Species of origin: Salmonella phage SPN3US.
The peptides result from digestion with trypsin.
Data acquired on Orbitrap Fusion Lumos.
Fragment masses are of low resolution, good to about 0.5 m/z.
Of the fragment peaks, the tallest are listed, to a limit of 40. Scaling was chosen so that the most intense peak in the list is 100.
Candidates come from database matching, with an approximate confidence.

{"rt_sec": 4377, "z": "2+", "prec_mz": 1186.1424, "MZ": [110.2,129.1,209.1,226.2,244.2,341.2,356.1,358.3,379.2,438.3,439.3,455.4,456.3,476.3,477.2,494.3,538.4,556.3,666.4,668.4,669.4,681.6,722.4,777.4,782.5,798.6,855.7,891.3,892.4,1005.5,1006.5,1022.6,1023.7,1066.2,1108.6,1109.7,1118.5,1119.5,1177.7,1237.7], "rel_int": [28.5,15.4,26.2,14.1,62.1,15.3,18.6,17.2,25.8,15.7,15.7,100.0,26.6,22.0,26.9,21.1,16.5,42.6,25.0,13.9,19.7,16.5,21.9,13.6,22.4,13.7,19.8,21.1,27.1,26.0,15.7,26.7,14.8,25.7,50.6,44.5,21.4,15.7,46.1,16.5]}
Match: QIHDWNDLIKPGVSVITPNPK (confidence 0.99)
Mods: none; Monoisotopic mass: 2370.2696 Da; Mass error: +0.3 ppm; Bonds covered: 10 of 20; Neutral mass: 2370.270 Da
Peak identities: 110.2 (immonium H), 129.1 (y1-H2O), 226.2 (y2-H2O), 244.2 (y2), 341.2 (y3-NH3), 358.3 (y3), 379.2 (b3), 438.3 (y4-NH3), 455.4 (y4), 456.3 (y4 13C), 476.3 (b4-H2O), 477.2 (b4-NH3), 494.3 (b4), 538.4 (y5-H2O), 556.3 (y5), 666.4 (y13-H2O++), 669.4 (y6), 777.4 (b6-NH3), 855.7 (y8), 891.3 (b7-H2O), 892.4 (b7-NH3), 1005.5 (b8-NH3), 1006.5 (b8-NH3 13C), 1022.6 (b8), 1023.7 (b8 13C), 1108.6 (y11), 1109.7 (y11 13C), 1118.5 (b9-NH3), 1119.5 (b9-NH3 13C)